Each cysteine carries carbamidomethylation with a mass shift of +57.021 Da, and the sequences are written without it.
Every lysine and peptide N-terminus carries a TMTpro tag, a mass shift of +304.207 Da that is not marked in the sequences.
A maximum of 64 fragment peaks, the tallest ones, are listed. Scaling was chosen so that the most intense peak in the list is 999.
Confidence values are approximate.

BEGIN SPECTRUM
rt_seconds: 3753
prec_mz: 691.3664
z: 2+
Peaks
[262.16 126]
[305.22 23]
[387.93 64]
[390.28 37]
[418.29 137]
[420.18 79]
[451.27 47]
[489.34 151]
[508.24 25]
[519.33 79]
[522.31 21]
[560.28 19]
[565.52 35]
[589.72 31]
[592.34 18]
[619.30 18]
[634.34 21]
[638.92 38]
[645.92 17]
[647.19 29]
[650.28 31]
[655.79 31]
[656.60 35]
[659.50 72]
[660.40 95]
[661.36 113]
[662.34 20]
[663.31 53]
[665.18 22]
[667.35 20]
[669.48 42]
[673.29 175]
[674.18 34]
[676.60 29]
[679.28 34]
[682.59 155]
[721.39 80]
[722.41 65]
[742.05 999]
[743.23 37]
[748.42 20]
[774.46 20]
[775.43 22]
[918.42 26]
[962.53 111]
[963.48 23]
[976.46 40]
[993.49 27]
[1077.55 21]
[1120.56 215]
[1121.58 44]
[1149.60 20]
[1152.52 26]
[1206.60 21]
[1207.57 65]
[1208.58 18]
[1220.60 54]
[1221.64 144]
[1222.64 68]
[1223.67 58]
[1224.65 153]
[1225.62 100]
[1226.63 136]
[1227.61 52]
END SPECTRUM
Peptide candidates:
- DIQSGLSDSR [very strong, 98%]
Elemental formula: C50[13C]7H97N15[15N]2O22; Theoretical neutral mass: 1380.7170 Da; Precursor mass error: +0.9 ppm; Cleavages seen: 6 of 9; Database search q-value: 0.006; Source protein: Cytoplasmic dynein 2 heavy chain 1 (DYNC2H1, Q8NCM8); Observed mass: 1380.718 Da; Residues whose order the peaks leave open: I2-Q3, G5-L6, S7-D8
What each peak is: 262.16 = y2, 634.34 = y6, 721.39 = y7, 962.53 = y9, 420.18 = b1, 661.36 = b3, 748.42 = b4, 918.42 = b6, 1120.56 = b8, 1207.57 = b9, 560.28 = y5-NH3, 682.59 = precursor-H2O(2+), 662.34 = b3 13C, 963.48 = y9 13C, 1121.58 = b8 13C, 1208.58 = b9 13C

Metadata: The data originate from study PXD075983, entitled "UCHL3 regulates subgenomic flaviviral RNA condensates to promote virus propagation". Species: Homo sapiens. The study asks which host proteins associate with Zika virus subgenomic flaviviral RNA (sfRNA) during infection. HEK293 cells expressing a BoxB-tagged sfRNA or a control RNA motif together with the BASU biotin ligase were infected with Zika virus or mock-infected, and biotinylated proteins were captured on streptavidin and quantified by isobaric-labelled LC-MS/MS. Biotin-labelled proteins captured on streptavidin magnetic beads, eluted by boiling, digested, TMT labelled, peptides fractionated; LC-MS/MS on Q Exactive Orbitrap. Recorded for this sample: strain: HEK293; material: streptavidin pulldown of cell lysate; extract: biotinylated proteins (BASU proximity labelling, streptavidin enrichment); mixed conditions: ZIKV sfRNA-BoxB or control RNA motif, Zika virus or mock infection. The digestion used trypsin. The peptide ions were fragmented by CID; the mass spectrometer was Q Exactive HF. Expect fragment mass errors of up to 0.5 m/z.